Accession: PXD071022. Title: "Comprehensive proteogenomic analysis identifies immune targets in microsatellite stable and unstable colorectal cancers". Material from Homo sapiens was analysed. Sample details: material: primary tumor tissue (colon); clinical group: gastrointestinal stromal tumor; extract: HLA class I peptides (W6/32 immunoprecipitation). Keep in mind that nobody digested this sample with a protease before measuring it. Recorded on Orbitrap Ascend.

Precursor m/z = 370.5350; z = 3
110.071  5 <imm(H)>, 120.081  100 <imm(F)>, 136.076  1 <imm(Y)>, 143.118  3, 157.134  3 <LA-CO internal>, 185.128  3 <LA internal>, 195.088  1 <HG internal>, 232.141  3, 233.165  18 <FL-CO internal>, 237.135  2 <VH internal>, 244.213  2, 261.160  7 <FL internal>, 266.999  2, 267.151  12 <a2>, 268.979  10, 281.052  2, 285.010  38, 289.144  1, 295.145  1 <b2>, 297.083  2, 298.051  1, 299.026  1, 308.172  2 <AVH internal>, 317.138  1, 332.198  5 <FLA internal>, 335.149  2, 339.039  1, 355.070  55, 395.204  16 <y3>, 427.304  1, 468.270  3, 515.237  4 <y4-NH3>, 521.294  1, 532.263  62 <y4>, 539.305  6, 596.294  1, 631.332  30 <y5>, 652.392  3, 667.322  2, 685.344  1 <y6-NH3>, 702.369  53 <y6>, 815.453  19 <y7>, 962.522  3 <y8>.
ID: FFLAVHGRY - very high, 99%
Molecular formula: C55H76N14O11
Mass error: +1.2 ppm
Intensity explained: 71%
Bond coverage: 6 of 8
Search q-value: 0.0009
Protein: Receptor activity-modifying protein 1 (RAMP1, O60894)
Taxon: Homo sapiens
Measured neutral mass: 1108.583 Da
Order not shown by the fragments: G7-Y9